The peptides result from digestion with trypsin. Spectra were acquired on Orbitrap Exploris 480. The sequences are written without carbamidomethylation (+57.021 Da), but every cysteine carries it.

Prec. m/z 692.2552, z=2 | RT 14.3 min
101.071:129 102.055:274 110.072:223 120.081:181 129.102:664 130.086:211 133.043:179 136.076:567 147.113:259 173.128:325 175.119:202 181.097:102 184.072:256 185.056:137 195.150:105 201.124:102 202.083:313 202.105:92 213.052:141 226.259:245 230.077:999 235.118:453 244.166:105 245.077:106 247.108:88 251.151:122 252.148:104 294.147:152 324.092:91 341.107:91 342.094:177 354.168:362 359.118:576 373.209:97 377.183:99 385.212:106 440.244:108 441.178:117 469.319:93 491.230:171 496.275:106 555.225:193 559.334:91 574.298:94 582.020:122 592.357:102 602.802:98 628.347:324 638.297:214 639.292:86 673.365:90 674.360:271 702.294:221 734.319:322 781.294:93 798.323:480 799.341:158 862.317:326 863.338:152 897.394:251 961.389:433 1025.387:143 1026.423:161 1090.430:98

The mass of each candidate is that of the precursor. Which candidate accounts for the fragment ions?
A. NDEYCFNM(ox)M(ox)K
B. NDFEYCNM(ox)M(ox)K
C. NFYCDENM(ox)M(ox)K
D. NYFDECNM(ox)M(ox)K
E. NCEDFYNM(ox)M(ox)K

A
Matched b and y ions stand at 9 for A, 5 for B, 4 for C, 4 for D and 4 for E.

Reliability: very high, 99%
Fragment matches: Imm-E (102.055) | Imm-F (120.081) | y1-H2O (129.102) | y1-NH3 (130.086) | Imm-C(cam) (133.043) | Imm-Y (136.076) | y1 (147.113) | a2 (202.083) | b2-NH3 (213.052) | b2 (230.077) | y2 (294.147) | b3-H2O (341.107) | b3-NH3 (342.094) | b3 (359.118) | y3-CH4SO (377.183) | y3 (441.178) | y4-CH4SO (491.230) | y4 (555.225) | y5-CH4SO (638.297) | y5 (702.294) | y6-CH4SO (798.323) | y6 (862.317) | y7-CH4SO (961.389) | y7 (1025.387) | y8-CH4SO (1090.430)